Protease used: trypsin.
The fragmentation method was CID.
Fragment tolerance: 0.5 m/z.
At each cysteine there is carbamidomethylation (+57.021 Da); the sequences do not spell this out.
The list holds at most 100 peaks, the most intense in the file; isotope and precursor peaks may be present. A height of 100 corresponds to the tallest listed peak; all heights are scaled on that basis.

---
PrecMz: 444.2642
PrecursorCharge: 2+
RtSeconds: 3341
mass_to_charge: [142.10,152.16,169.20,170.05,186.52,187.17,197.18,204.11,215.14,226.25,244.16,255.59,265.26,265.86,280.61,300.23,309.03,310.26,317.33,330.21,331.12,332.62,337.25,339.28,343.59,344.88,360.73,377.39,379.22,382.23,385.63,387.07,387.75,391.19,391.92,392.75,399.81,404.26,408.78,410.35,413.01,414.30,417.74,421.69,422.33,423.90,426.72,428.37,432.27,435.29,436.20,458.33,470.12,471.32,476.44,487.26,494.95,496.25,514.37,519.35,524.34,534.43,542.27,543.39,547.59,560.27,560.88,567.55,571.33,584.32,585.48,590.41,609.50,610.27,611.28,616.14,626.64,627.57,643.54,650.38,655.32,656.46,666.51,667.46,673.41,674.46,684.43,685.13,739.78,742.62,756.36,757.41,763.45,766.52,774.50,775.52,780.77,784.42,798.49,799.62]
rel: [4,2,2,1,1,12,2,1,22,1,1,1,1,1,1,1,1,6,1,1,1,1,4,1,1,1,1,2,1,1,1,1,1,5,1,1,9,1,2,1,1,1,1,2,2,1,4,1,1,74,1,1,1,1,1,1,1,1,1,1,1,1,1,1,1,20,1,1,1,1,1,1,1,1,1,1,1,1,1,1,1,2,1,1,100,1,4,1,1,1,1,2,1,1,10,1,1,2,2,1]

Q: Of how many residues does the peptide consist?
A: Length: 8 residues.

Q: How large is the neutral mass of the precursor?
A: 886.514 Da, found by subtracting 1.00728 from the m/z and multiplying the difference by 2.

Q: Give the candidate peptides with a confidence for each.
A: LTIDKINA, probability 0.99

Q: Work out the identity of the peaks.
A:
187.17,a2
215.14,b2
310.26,b3-H2O
337.25,y6++
399.81,b7++
435.29,precursor-H2O++
560.27,y5
673.41,y6
674.46,y6 isotope
684.43,b6
757.41,y7-NH3
774.50,y7
775.52,y7 isotope
798.49,b7
799.62,b7 isotope

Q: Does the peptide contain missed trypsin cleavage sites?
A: The peptide has 1, after K5.

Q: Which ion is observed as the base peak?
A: The m/z 673.41 peak is y6, meaning the last 6 residues (IDKINA), charge 1+.

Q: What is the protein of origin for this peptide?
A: Large ribosomal subunit protein bL21 (rplU, A6QHI9), residues 95 to 102.